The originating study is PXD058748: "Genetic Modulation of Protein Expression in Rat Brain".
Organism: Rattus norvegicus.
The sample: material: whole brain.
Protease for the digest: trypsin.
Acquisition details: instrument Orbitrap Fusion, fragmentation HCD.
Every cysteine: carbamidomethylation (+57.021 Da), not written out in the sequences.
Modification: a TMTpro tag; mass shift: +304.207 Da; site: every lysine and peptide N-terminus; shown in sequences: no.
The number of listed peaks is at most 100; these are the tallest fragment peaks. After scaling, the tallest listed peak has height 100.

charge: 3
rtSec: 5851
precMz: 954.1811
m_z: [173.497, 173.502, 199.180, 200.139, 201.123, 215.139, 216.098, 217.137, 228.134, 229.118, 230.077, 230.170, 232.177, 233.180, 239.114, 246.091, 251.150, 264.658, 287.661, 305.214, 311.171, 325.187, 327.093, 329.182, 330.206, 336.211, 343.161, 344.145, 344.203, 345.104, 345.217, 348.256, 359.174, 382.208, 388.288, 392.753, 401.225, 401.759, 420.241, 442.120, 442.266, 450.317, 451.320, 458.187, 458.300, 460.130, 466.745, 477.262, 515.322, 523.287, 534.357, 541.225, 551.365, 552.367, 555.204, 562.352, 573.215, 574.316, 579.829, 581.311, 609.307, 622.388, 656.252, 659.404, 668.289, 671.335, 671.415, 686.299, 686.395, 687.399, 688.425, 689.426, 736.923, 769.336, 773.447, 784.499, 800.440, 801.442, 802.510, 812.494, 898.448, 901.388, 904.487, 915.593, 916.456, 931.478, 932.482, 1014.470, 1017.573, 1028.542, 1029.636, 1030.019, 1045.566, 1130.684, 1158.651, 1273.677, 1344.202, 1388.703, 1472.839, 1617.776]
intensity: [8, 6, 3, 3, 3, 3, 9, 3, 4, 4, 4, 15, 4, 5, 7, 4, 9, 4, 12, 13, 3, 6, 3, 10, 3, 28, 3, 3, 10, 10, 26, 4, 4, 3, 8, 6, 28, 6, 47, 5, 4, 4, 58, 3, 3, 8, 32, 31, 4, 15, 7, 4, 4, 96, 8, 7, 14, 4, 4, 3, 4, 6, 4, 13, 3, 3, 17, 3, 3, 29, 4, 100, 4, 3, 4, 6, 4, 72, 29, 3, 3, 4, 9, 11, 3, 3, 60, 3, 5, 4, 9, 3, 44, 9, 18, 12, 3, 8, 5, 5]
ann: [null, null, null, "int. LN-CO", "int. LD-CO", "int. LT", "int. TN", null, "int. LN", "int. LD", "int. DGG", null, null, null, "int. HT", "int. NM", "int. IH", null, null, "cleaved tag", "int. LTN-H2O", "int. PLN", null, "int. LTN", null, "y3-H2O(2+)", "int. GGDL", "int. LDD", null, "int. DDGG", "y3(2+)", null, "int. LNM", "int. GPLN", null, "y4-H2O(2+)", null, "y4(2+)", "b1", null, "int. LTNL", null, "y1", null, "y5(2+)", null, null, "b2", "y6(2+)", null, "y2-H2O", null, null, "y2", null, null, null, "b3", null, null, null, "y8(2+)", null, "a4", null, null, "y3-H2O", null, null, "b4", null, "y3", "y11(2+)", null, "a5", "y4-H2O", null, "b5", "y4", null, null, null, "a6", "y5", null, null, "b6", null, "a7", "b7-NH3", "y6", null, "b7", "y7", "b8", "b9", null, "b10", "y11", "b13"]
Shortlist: {"DGPLNMILDDGGDLTNLIHTK": "99%"}
Chemical formula: C112[13C]14H208N28[15N]4O40S; Monoisotopic mass: 2859.5297 Da; Precursor error: -2.9 ppm; Bonds covered: 18 of 20; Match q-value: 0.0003; Protein match: Adenosylhomocysteinase (Ahcy, P10760); Organism: Rattus norvegicus